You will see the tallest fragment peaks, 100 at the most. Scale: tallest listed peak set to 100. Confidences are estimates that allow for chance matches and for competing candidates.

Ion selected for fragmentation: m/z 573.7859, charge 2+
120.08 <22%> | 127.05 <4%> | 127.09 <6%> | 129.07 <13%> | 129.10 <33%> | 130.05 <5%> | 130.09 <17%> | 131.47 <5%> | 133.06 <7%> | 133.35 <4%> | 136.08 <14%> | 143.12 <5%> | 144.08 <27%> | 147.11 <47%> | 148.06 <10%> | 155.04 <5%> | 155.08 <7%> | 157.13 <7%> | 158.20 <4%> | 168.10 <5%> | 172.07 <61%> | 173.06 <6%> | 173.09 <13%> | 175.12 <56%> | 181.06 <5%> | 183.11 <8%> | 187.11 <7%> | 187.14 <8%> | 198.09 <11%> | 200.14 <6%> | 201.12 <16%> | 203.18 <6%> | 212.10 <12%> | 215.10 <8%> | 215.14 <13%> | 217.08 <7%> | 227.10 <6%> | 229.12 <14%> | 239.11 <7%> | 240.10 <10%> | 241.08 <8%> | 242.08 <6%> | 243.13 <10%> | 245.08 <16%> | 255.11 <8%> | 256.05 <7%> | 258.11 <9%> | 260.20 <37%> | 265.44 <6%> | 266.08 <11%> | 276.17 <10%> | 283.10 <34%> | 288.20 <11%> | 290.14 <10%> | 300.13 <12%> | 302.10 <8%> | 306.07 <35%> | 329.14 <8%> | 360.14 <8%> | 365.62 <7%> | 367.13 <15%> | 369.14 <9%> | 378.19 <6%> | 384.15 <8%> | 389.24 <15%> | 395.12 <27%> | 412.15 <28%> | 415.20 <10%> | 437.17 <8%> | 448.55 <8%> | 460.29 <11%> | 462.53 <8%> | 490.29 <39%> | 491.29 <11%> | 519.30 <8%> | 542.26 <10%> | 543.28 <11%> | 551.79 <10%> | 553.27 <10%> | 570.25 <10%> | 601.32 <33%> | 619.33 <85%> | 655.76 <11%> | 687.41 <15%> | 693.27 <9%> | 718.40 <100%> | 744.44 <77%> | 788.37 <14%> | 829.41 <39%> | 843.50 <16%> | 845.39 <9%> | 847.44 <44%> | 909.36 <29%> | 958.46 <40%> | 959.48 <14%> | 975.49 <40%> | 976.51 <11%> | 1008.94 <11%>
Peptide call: [+43.0058]-QQEVETELK 99%
Modified residues: carbamylation on the N-terminus; Elemental formula: C47H79N13O20; Monoisotopic mass: 1145.5564 Da; Bonds covered: 8 of 8; Order not shown by the fragments: none
Assigned peaks: 147.11 y1+ | 260.20 y2+ | 389.24 y3+ | 490.29 y4+ | 619.33 y5+ | 718.40 y6+ | 847.44 y7+ | 975.49 y8+ | 172.07 b1+ | 300.13 b2+ | 129.10 y1-H2O+ | 130.09 y1-NH3+ | 601.32 y5-H2O+ | 958.46 y8-NH3+ | 283.10 b2-NH3+ | 412.15 b3-NH3+ | 144.08 a1+ | 360.14 internal-ETE

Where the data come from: In terms of species, the sample is from Homo sapiens. Enzymatic digestion was performed using trypsin. The fragmentation method was HCD.